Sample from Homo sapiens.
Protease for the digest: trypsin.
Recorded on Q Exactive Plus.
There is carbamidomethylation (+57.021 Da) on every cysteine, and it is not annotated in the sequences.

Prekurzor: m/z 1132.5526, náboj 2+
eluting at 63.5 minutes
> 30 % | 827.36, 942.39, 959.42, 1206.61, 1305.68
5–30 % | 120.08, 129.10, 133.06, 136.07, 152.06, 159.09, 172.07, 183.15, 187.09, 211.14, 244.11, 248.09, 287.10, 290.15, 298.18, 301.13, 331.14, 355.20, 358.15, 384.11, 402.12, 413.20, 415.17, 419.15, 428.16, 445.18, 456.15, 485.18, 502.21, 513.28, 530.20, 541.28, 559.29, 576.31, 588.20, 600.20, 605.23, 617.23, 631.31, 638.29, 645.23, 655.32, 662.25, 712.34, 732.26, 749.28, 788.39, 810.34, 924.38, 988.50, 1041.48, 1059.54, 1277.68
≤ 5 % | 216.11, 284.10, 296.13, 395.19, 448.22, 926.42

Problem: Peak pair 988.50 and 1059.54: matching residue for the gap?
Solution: Gap 71.04: alanine (A), residue mass 71.04.

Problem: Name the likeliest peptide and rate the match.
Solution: KIGYNPDTVAFVPISGWNGDN (confidence 0.99)

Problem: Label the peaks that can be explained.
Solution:
F immonium: 120.08
y1: 133.06
W immonium: 159.09
NG internal: 172.07
PI-CO internal: 183.15
PI internal: 211.14
GW internal: 244.11
y2: 248.09
y3-H2O: 287.10
PIS internal: 298.18
WN internal: 301.13
SGW internal: 331.14
PISG internal: 355.20
GWN internal: 358.15
y4-NH3: 402.12
PDTV internal: 413.20
GWNG internal: 415.17
y4: 419.15
SGWN internal: 445.18
IGYN internal: 448.22
PISGW internal: 541.28
b5-NH3: 559.29
b5: 576.31
y5-NH3: 588.20
y5: 605.23
PDTVAF internal: 631.31
y6-NH3: 645.23
PISGWN internal: 655.32
y6: 662.25
y7-NH3: 732.26
y7: 749.28
b7: 788.39
y9-NH3: 942.39
y9: 959.42
b9: 988.50
b10: 1059.54
b11: 1206.61
a12: 1277.68
b12: 1305.68

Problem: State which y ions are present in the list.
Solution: y1, y2, y4, y5, y6, y7 and y9.

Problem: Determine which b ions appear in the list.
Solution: b5, b7, b9, b10, b11 and b12.